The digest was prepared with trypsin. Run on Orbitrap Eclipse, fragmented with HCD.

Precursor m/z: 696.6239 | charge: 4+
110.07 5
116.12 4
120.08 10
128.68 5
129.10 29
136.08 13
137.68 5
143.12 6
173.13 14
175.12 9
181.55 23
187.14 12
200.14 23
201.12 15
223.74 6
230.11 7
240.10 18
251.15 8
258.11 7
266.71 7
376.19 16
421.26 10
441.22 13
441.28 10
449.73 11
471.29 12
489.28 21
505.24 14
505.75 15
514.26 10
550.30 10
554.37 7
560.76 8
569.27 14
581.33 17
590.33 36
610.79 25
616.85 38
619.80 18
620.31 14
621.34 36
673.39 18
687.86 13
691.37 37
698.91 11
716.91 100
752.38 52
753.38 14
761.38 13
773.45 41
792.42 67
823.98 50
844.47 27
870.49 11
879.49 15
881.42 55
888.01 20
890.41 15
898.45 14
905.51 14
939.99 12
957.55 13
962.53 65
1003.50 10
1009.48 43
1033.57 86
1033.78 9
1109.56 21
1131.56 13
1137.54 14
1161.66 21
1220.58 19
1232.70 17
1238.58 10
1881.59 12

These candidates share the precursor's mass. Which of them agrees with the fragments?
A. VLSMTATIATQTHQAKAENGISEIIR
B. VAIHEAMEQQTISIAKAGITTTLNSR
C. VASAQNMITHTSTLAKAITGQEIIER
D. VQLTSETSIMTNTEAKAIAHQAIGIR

The answer is B.

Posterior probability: 99%
Peaks accounted for: y1 175.12, y3 376.19, y4 489.28, y5 590.33, y6 691.37, y7 792.42, y8 905.51, y9 962.53, y10 1033.57, y11 1161.66, y11^2 581.33, y12 1232.70, y12^2 616.85, y13^2 673.39, y14^2 716.91, y15^2 773.45, y16^2 823.98, y17^2 888.01, b4 421.26, b5 550.30, b6 621.34, b7 752.38, b8 881.42, b8^2 441.22, b9 1009.48, b9^2 505.24, b10 1137.54, b10^2 569.27, b11 1238.58, b11^2 619.80, b18^2 939.99, y17-17^2 879.49, b10-17^2 560.76, b11-18 1220.58, b11-18^2 610.79, a2 143.12, internal IS-28 173.13, internal AK 200.14, internal IS 201.12, internal QT 230.11, internal EQ-18 240.10, internal IH 251.15, internal EQ 258.11, imm H 110.07, b9^2+i 505.75